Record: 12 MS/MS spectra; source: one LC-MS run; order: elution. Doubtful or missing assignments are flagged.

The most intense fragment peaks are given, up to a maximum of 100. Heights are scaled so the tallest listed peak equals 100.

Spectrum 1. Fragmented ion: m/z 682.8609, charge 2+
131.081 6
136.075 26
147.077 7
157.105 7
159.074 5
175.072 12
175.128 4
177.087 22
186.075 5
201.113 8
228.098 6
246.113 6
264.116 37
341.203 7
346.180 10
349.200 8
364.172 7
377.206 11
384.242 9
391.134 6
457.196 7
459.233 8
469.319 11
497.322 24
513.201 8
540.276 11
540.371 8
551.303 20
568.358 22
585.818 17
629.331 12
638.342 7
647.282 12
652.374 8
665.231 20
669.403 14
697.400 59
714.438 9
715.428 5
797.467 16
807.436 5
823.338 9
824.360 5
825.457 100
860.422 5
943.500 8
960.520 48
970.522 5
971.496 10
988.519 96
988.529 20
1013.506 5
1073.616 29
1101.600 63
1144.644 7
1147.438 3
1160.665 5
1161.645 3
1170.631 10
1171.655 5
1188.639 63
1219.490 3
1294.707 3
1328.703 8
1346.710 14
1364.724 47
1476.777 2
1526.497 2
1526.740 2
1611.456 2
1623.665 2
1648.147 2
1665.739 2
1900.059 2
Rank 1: RVQLAEQYLSSA
Confidence: firm, 99%
Fragment assignments:
Y immonium: 136.075
internal SS-28: 147.077
y(2)-18: 159.074
internal SS: 175.072
y(2): 177.087
y(3): 264.116
b(6)^2+: 349.200
y(4): 377.206
b(3): 384.242
b(4): 497.322
y(5): 540.276
b(9)^2+: 551.303
b(5): 568.358
b(10)-18^2+: 585.818
b(11)-18^2+: 629.331
b(11)^2+: 638.342
a(6): 669.403
b(6): 697.400
a(7): 797.467
b(7)-18: 807.436
b(7): 825.457
b(8)-18: 970.522
b(8)-17: 971.496
b(8): 988.519
a(9): 1073.616
b(9): 1101.600
b(10)-18: 1170.631
b(10): 1188.639
precursor: 1364.724

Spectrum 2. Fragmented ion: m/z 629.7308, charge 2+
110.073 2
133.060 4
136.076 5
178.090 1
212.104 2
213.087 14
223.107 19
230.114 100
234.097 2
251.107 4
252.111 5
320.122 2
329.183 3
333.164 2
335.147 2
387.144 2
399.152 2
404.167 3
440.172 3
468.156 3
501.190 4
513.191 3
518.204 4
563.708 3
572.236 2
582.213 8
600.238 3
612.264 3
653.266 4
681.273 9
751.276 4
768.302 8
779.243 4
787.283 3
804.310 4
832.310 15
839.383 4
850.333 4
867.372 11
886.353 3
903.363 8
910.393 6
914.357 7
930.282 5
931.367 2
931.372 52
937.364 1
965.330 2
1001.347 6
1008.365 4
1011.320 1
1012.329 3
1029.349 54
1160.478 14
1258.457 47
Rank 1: SYS[Phospho]NM[Oxidation]HNVPN
Confidence: firm, 98%
Fragment assignments:
H immonium: 110.073
y(1): 133.060
Y immonium: 136.076
y(2)-18: 212.104
y(2)-17: 213.087
a(2): 223.107
y(2): 230.114
b(2): 251.107
internal HN: 252.111
b(3)-98: 320.122
y(3): 329.183
internal NM[Oxidation]HN: 513.191
b(9)^2+: 563.708
b(7)-98: 832.310
y(8)-98: 910.393
b(7): 930.282
b(8)-98: 931.372
y(8): 1008.365
b(8)-17: 1012.329
b(8): 1029.349
precursor: 1258.457

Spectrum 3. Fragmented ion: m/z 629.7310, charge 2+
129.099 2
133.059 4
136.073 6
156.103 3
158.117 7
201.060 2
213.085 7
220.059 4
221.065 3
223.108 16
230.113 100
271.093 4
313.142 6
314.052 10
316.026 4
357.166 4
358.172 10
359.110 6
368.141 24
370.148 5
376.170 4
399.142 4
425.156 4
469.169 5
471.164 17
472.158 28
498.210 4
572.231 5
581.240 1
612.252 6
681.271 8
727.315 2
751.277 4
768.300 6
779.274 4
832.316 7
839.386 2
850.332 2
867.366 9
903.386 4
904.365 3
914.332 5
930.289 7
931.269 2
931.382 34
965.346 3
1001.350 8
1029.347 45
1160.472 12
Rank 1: SYS[Phospho]NM[Oxidation]HNVPN
Confidence: speculative, 25%
Close rivals: S[Phospho]YSNM[Oxidation]HNVPN (speculative, 20%); something else (tentative, 55%)
Fragment assignments for the leading candidate:
y(1): 133.059
Y immonium: 136.073
y(2)-17: 213.085
a(2): 223.108
y(2): 230.113
internal NM[Oxidation]H: 399.142
internal M[Oxidation]HNV: 498.210
y(6): 727.315
b(7): 930.289
b(8)-64: 965.346
a(8): 1001.350
b(8): 1029.347

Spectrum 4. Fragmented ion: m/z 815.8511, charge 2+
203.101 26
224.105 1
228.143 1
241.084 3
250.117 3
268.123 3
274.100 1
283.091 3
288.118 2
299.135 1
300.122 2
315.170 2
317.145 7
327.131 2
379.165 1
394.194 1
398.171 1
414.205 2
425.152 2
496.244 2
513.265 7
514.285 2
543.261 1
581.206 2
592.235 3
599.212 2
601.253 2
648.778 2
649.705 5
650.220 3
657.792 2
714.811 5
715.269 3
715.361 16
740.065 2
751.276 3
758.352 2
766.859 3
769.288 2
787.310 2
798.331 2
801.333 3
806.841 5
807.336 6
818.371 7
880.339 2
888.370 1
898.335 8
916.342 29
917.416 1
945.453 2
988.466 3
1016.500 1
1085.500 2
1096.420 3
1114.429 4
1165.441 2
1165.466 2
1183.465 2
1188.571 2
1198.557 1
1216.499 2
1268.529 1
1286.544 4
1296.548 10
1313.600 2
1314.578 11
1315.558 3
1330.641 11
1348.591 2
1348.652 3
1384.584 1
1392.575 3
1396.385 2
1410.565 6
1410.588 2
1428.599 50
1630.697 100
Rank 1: TRS[Phospho]SSSTEPTSLNPS
Confidence: fair, 70%
Close rivals: T[Phospho]RSSSSTEPTSLNPS (speculative, 15%); TRSS[Phospho]SSTEPTSLNPS (speculative, 10%)
Fragment assignments for the leading candidate:
y(2): 203.101
y(3)-18: 299.135
y(3)-17: 300.122
y(3): 317.145
b(4)-98: 414.205
b(3): 425.152
internal PTSLN: 513.265
b(5)-18: 581.206
b(11)-18^2+: 592.235
b(5): 599.212
b(12)-18^2+: 648.778
b(12)^2+: 657.792
b(13)^2+: 714.811
y(7): 715.361
precursor-98^2+: 766.859
b(7)-18: 769.288
b(7): 787.310
precursor-18^2+: 806.841
precursor-17^2+: 807.336
b(8)-98: 818.371
b(8)-18: 898.335
b(8): 916.342
y(9): 945.453
b(10)-18: 1096.420
b(10): 1114.429
b(11)-18: 1183.465
b(12)-18: 1296.548
b(12): 1314.578
b(13)-98: 1330.641
b(13)-18: 1410.588
b(13): 1428.599
precursor: 1630.697

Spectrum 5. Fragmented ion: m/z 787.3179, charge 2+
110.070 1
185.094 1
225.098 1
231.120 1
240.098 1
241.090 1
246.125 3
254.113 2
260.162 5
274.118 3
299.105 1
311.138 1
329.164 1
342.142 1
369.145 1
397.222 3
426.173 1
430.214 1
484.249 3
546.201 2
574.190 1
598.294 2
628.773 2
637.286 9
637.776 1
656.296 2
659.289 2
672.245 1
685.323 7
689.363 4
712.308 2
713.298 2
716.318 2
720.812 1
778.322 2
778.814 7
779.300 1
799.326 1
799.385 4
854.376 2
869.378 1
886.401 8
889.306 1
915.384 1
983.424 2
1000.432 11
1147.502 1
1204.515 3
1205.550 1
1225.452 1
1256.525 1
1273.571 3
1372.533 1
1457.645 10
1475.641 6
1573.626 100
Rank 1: TTS[Phospho]GFNSNSNSHLQ
Confidence: fair, 70%
Close rivals: TT[Phospho]SGFNSNSNSHLQ (speculative, 15%); T[Phospho]TSGFNSNSNSHLQ (speculative, 15%)
Fragment assignments for the leading candidate:
H immonium: 110.070
b(2)-18: 185.094
y(2): 260.162
y(3): 397.222
internal SNSH: 426.173
y(4): 484.249
b(5): 574.190
y(5): 598.294
y(12)-98^2+: 637.286
y(6): 685.323
precursor-18^2+: 778.322
precursor-17^2+: 778.814
y(7): 799.385
y(8)-17: 869.378
y(8): 886.401
b(8): 889.306
y(9)-17: 983.424
y(9): 1000.432
y(10): 1147.502
y(11): 1204.515
y(12)-98: 1273.571
precursor: 1573.626

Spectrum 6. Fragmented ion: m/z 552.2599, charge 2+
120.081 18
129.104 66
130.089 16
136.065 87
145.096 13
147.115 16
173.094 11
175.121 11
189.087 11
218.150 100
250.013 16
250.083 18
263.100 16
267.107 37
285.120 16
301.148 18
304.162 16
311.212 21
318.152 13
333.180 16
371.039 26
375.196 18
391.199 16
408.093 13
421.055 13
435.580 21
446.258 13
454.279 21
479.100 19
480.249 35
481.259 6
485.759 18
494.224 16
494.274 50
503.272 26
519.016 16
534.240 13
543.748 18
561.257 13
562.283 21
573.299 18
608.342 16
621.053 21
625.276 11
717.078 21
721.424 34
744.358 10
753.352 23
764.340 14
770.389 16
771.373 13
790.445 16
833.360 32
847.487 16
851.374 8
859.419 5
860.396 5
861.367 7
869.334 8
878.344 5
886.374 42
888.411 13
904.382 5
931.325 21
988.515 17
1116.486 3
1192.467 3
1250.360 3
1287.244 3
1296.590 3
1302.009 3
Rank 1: NTS[Phospho]IKFDAK
Confidence: fair, 75%
Close rivals: NT[Phospho]SIKFDAK (speculative, 25%)
Fragment assignments for the leading candidate:
F immonium: 120.081
y(1)-18: 129.104
y(1): 147.115
y(2): 218.150
b(3)-98: 285.120
y(3): 333.180
internal KFD: 391.199
y(8)-98^2+: 446.258
y(4): 480.249
precursor-98^2+: 503.272
precursor-17^2+: 543.748
y(5): 608.342
y(6): 721.424
y(7)-98: 790.445
b(8)-98: 859.419
b(7)-17: 869.334
b(7): 886.374
y(7): 888.411

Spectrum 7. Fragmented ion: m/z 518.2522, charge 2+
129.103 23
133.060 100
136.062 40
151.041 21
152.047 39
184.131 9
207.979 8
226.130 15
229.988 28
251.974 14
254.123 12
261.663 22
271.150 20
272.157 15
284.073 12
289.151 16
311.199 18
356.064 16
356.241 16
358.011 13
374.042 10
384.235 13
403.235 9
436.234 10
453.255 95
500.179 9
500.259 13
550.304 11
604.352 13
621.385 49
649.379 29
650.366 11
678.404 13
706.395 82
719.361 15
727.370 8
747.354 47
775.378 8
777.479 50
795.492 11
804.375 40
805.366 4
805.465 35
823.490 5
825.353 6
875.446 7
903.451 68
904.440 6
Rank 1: RNLS[Phospho]PVGVN
Confidence: firm, 99%
Fragment assignments:
y(1): 133.060
b(2)-17: 254.123
b(2): 271.150
y(3): 289.151
a(3): 356.241
b(3): 384.235
b(8)-98^2+: 403.235
b(4)-98: 453.255
b(5)-98: 550.304
b(6)-98: 649.379
b(7)-98: 706.395
a(6): 719.361
b(6): 747.354
b(7): 804.375
b(8)-98: 805.465
a(8): 875.446
b(8): 903.451

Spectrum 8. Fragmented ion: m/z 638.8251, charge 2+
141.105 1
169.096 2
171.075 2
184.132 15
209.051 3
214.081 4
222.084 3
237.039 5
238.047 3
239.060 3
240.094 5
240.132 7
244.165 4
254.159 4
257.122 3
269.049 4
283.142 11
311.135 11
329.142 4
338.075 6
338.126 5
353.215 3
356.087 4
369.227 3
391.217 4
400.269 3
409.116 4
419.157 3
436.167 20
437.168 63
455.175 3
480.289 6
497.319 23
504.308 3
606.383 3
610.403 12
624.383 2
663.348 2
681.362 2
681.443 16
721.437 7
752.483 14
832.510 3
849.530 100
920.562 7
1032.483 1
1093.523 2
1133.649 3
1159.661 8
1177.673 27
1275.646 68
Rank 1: S[Phospho]TSAPAALPRPK at M+1
Confidence: good, 90%
Fragment assignments:
internal AP: 169.096
b(2)-98: 171.075
internal APA: 240.132
y(2): 244.165
internal PR: 254.159
b(2): 269.049
b(4)-98: 329.142
b(3)-18: 338.075
b(3): 356.087
y(3): 400.269
b(4)-18: 409.116
y(4)-17: 480.289
y(4): 497.319
y(10)^2+: 504.308
y(5): 610.403
b(8)-98: 681.362
y(6): 681.443
y(7): 752.483
y(8)-17: 832.510
y(8): 849.530
y(9): 920.562
b(10): 1032.483
precursor: 1275.646

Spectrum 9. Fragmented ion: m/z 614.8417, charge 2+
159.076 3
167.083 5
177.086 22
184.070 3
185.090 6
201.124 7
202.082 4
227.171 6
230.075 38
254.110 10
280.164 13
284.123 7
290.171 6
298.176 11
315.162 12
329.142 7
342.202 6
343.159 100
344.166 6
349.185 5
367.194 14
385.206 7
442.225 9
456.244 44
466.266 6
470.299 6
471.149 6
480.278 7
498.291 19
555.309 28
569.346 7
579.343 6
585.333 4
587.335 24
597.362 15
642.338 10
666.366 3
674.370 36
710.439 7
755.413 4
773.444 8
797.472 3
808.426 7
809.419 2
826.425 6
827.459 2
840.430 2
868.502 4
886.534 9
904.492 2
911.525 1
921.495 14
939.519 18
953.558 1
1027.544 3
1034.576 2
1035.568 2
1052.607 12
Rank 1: NDIIVSPSILSA
Confidence: firm, 99%
Fragment assignments:
y(2)-18: 159.076
internal SP-18: 167.083
y(2): 177.086
internal SP: 185.090
internal SI: 201.124
a(2): 202.082
b(2): 230.075
internal PSI-18: 280.164
y(3): 290.171
internal PSI: 298.176
a(3): 315.162
internal DII: 342.202
b(3): 343.159
internal SPSI: 385.206
b(4): 456.244
internal PSILS: 498.291
b(5): 555.309
y(6): 587.335
b(6): 642.338
y(7): 674.370
y(8): 773.444
b(8)-18: 808.426
b(8)-17: 809.419
b(8): 826.425
y(9)-18: 868.502
y(9): 886.534
b(9)-18: 921.495
b(9): 939.519
b(10)-18: 1034.576
b(10)-17: 1035.568
b(10): 1052.607

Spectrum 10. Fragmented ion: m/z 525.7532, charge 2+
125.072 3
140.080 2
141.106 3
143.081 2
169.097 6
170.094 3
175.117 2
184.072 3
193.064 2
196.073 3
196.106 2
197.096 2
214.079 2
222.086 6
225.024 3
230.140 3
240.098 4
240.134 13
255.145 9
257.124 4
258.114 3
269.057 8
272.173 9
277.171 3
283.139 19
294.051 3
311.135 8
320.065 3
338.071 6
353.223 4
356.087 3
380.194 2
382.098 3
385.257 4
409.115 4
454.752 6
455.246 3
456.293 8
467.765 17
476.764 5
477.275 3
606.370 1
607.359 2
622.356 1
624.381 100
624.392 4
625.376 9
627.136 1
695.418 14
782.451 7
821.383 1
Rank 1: S[Phospho]TSAPAALPR
Confidence: fair, 70%
Close rivals: ST[Phospho]SAPAALPR (speculative, 25%)
Fragment assignments for the leading candidate:
internal AA: 143.081
internal AP: 169.097
y(1): 175.117
internal APA: 240.134
y(2)-17: 255.145
b(2): 269.057
y(2): 272.173
b(3)-18: 338.071
b(3): 356.087
y(3): 385.257
b(4)-18: 409.115
y(4): 456.293
precursor-98^2+: 476.764
y(6)-17: 607.359
y(6): 624.381
y(7): 695.418
y(8): 782.451

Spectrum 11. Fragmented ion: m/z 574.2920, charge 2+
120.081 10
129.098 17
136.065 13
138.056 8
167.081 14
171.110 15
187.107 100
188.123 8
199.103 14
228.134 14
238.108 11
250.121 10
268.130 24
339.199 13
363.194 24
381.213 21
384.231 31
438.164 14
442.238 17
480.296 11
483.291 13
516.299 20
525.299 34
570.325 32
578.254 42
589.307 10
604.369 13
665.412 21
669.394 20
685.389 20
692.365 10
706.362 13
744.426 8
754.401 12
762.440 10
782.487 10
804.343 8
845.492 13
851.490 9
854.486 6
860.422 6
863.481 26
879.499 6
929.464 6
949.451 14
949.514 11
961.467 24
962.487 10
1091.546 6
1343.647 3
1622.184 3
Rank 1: TPS[Phospho]LVKPSAPA
Confidence: fair, 80%
Close rivals: T[Phospho]PSLVKPSAPA (speculative, 20%)
Fragment assignments for the leading candidate:
a(2): 171.110
y(2): 187.107
b(3)-98: 268.130
b(4)-98: 381.213
y(5): 442.238
precursor-98^2+: 525.299
y(6): 570.325
b(5): 578.254
y(7): 669.394
b(6): 706.362
y(8): 782.487
y(9)-98: 851.490
b(9)-98: 863.481
b(9): 961.467

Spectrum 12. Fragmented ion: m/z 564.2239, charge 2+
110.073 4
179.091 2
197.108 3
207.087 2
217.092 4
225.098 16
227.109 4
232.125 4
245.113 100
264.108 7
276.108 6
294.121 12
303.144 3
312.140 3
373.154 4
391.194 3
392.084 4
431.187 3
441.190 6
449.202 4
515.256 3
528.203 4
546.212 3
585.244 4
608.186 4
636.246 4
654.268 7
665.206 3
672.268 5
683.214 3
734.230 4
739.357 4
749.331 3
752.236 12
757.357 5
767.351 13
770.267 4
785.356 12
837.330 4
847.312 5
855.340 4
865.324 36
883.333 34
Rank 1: SHS[Phospho]FSGSIPE
Confidence: good, 95%
Fragment assignments:
H immonium: 110.073
b(2)-18: 207.087
b(2): 225.098
y(2): 245.113
b(3)-98: 294.121
b(4)-98: 441.190
b(6)-98: 585.244
b(5)-18: 608.186
b(6)-18: 665.206
b(7)-98: 672.268
b(6): 683.214
b(7)-18: 752.236
b(8)-98: 785.356
a(8): 855.340
b(8)-18: 865.324
b(8): 883.333

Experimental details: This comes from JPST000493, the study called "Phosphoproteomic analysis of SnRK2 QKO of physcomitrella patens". Phosphopeptide analysis by LC-MS/MS on a TripleTOF 5600; identification with Mascot and label-free quantification with Skyline. Sample conditions: organism: Physcomitrella patens. The protease used was trypsin. The mass spectrometer used for acquisition was TripleTOF 5600.